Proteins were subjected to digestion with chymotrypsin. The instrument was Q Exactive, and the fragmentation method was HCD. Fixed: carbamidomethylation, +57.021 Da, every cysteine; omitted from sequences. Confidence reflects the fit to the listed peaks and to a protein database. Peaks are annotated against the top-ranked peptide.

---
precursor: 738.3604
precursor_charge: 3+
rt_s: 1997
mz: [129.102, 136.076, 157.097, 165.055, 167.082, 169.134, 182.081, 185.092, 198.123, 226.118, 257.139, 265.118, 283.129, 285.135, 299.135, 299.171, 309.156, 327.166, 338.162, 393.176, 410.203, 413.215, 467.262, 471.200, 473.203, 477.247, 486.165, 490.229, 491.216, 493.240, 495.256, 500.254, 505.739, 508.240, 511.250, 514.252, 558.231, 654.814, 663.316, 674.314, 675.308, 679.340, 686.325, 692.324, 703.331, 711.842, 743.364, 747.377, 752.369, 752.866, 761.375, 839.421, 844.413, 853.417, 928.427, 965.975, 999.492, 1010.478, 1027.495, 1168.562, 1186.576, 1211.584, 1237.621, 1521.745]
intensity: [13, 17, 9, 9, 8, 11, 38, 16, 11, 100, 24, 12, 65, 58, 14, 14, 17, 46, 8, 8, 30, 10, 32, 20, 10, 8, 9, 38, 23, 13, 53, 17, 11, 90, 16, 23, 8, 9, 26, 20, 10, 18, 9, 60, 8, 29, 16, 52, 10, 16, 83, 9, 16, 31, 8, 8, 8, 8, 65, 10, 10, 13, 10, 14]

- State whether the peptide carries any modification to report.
  No, none.

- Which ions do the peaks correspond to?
  182.081 = y1+, 283.129 = y2+, 508.240 = y4+, 692.324 = y6+, 1186.576 = y12+, 285.135 = b2+, 471.200 = b4+, 558.231 = b5+, 686.325 = b6+, 928.427 = b8+, 1027.495 = b9+, 514.252 = b9++, 1211.584 = b11+, 663.316 = b13++, 711.842 = b14++, 1521.745 = b15+, 761.375 = b15++, 853.417 = b17++, 965.975 = b19++, 265.118 = y2-H2O+, 393.176 = y3-H2O+, 490.229 = y4-H2O+, 491.216 = y4-NH3+, 674.314 = y6-H2O+, 1168.562 = y12-H2O+, 338.162 = b3-H2O+, 1010.478 = b9-NH3+, 505.739 = b9-NH3++, 703.331 = b14-NH3++, 752.369 = b15-H2O++, 752.866 = b15-NH3++, 844.413 = b17-H2O++, 257.139 = a2+, 157.097 = internal-PS-CO, 167.082 = internal-PS-H2O, 185.092 = internal-PS, 198.123 = internal-PQ-CO, 226.118 = internal-PQ, 299.135 = internal-PSGG, 309.156 = internal-PQT-H2O, 327.166 = internal-PQT, 410.203 = internal-PSPQ, 495.256 = internal-PSGGPV, 511.250 = internal-PSPQT, 136.076 = Imm-Y

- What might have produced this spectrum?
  {"HFADSKQNVPSGGPVPSPQTY": "99%"}

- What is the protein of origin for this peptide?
  Protein PRRC2B (PRRC2B, Q5JSZ5), residues 2137 to 2157.

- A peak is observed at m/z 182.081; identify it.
  The peak at m/z 182.081 is the ion y1+, which here means the last residue (Y), charge 1+.

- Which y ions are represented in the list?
  y1, y2, y4, y6 and y12.

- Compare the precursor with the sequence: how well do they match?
  Error +2.0 ppm vs. calculated m/z 738.3589.